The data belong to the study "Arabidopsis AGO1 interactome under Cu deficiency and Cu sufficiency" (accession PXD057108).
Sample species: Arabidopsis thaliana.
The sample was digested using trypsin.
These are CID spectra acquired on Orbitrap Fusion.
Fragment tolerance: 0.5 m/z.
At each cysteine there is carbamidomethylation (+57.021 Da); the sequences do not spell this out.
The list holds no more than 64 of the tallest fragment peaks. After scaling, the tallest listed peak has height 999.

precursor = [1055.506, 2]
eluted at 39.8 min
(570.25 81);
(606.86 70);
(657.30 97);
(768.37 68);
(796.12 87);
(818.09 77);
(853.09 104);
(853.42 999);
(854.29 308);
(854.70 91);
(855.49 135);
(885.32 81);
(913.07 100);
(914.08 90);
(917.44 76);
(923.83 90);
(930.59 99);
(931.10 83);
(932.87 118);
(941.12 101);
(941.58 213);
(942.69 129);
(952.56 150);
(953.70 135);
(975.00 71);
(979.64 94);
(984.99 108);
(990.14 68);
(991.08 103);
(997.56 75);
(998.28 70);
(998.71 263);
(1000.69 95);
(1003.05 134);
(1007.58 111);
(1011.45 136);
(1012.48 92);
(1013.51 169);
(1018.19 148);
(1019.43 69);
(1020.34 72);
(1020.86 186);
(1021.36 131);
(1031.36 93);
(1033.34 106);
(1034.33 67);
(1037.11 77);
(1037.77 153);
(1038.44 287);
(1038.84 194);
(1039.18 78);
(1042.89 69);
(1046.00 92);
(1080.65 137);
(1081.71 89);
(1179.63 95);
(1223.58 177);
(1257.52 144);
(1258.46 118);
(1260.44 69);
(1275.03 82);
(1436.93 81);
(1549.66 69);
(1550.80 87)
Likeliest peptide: DMSQVNQQVQVPVSHEER
Confidence: secure
Stretches of unproven order: M2-V5, N6-Q8, P12-S14, H15-R18
Ion assignments: 570.25 is y(4), 853.42 is y(7) +PVS, 952.56 is y(8) +V, 1080.65 is y(9) +Q, 1179.63 is y(10) +V, 1549.66 is y(13) +NQQ, 998.28 is y(17)++, 1257.52 is b(11), 1013.51 is b(9)-NH3, 657.30 is y(5) or b(6)-H2O, 854.29 is y(7) iso1, 1081.71 is y(9) iso1, 1258.46 is b(11) iso1